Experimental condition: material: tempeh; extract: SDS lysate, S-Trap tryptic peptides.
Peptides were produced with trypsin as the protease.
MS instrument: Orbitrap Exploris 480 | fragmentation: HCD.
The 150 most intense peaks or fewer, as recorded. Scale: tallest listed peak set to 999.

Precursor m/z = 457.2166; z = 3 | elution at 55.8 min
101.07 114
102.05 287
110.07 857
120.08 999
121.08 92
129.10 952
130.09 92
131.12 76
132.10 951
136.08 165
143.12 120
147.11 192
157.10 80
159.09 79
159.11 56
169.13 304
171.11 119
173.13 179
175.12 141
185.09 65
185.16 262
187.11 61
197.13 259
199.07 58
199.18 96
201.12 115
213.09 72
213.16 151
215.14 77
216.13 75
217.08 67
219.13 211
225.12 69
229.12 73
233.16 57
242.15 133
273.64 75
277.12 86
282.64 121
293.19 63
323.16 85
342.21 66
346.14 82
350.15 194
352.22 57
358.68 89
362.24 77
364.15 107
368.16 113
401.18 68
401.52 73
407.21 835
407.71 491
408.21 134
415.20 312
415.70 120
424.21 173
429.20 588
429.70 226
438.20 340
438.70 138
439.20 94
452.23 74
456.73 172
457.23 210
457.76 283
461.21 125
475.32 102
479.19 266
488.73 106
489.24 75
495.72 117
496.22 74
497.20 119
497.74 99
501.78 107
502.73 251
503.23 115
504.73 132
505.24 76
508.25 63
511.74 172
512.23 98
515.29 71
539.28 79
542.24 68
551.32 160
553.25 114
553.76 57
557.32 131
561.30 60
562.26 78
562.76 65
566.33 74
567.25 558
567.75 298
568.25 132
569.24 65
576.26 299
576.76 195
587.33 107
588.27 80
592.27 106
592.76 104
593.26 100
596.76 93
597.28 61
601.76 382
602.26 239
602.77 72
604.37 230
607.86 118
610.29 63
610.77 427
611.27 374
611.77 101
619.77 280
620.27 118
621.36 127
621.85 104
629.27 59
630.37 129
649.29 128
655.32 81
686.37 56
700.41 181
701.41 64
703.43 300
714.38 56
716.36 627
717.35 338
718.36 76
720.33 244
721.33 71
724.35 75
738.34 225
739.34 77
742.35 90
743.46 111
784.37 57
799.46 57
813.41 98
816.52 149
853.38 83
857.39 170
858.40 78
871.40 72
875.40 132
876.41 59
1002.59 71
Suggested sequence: ETHELGAHFESL
ID confidence: confident, 99%
Close rivals: none
Modified residues: none | Chemical formula: C60H88N16O21 | Bonds covered: 8 of 11 | Measured neutral mass: 1368.628 Da | Termini: one end was not made by the enzyme
Fragment ions: {"102.05": "a1", "110.07": "imm H", "120.08": "imm F", "121.08": "imm F iso1", "132.10": "y1", "143.12": "int LG-CO", "171.11": "int LG", "199.07": "int ES-H2O", "201.12": "y2-H2O", "213.09": "b2-H2O", "217.08": "int ES", "219.13": "y2", "242.15": "int LGA", "277.12": "int FE", "346.14": "int FES-H2O", "350.15": "b3-H2O", "364.15": "int FES", "368.16": "b3", "429.20": "b8-H2O 2+", "429.70": "b8-H2O 2+ iso1", "438.20": "b8 2+", "438.70": "b8 2+ iso1", "439.20": "b8 2+ iso2", "479.19": "b4-H2O", "497.20": "b4", "502.73": "b9-H2O 2+", "511.74": "b9 2+", "567.25": "b10-H2O 2+", "567.75": "b10-H2O 2+ iso1", "576.26": "b10 2+", "576.76": "b10 2+ iso1", "592.27": "b5-H2O", "610.29": "b5", "610.77": "b11-H2O 2+", "611.27": "b11-H2O 2+ iso1", "611.77": "b11-H2O 2+ iso2", "619.77": "b11 2+", "620.27": "b11 2+ iso1", "649.29": "b6-H2O", "720.33": "b7-H2O", "721.33": "b7-H2O iso1", "738.34": "b7", "739.34": "b7 iso1", "742.35": "y7-H2O", "857.39": "b8-H2O", "858.40": "b8-H2O iso1", "875.40": "b8", "876.41": "b8 iso1"}